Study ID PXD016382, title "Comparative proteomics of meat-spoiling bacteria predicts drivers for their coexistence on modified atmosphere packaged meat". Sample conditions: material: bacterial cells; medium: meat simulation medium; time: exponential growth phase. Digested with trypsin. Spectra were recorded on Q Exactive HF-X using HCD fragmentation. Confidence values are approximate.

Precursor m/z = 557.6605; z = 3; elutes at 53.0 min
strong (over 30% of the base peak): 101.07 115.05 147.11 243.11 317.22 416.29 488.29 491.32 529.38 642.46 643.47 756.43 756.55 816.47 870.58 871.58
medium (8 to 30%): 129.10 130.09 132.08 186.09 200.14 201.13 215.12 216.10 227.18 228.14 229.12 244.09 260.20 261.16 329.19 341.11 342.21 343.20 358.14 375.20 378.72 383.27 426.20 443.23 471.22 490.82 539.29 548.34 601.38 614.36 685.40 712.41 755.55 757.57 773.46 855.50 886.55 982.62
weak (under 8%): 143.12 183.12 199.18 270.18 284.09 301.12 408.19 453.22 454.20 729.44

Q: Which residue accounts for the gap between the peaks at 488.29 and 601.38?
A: Between the peaks lies a gap of 113.09, matching leucine or isoleucine (L/I), for which the residue mass is 113.08.

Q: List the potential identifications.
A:
- KADVSIAAVSQILNNK 99%

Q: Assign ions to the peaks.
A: immonium Q = 101.07 | y1 = 147.11 | b8 = 756.43 | y4 = 488.29 | y7 = 816.47 | y5 = 601.38 | y1-H2O = 129.10 | y3 = 375.20 | b7 = 685.40 | b2 = 200.14 | y1-NH3 = 130.09 | b6 = 614.36 | b7^2+ = 343.20 | b9 = 855.50 | y2 = 261.16 | b8^2+ = 378.72 | y6-NH3 = 712.41 | internal-SQI = 329.19 | b2-NH3 = 183.12 | y6 = 729.44
Probable co-eluting peptide: GGQDLILVGIK/2 at m/z 556.84, with b2 = 115.05 | b3 = 243.11 | y2 = 260.20 | y3 = 317.22 | b4 = 358.14 | y4 = 416.29 | y5 = 529.38 | y6 = 642.46 | y7 = 755.55 | y8 = 870.58